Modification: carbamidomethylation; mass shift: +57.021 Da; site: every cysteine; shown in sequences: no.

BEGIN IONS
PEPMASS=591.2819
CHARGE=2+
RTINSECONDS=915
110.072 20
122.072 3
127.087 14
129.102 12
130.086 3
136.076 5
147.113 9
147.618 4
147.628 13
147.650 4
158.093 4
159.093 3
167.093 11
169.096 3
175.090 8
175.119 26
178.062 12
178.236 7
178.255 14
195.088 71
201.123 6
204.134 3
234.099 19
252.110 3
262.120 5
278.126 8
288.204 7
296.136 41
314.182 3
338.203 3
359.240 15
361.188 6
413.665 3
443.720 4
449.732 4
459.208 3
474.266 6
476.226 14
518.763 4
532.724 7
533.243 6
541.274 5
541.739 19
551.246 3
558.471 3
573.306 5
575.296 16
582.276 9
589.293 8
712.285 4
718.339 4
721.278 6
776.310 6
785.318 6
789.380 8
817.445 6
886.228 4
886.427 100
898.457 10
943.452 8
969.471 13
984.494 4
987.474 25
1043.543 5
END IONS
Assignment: GHTPAEDDALR
Assignment confidence: 99%
Mods: none
Precursor error: +1.7 ppm
Cleavages seen: 9 of 10
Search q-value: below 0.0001
Order taken from the database: G1-H2
Identified fragments: 110.072 [H immonium], 158.093 [y1-NH3], 167.093 [a2], 169.096 [int. PA], 175.119 [y1], 195.088 [b2], 278.126 [b3-H2O], 288.204 [y2], 296.136 [b3], 359.240 [y3], 443.720 [y8++], 474.266 [y4], 582.276 [prec-H2O++], 589.293 [y5], 718.339 [y6], 789.380 [y7], 886.427 [y8], 969.471 [y9-H2O], 987.474 [y9]

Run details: Derived from Moorella thermoacetica ATCC 39073. Sample conditions: strain: ATCC 39073. The digesting enzyme was trypsin. MS instrument: Orbitrap Fusion Lumos | fragmentation: HCD.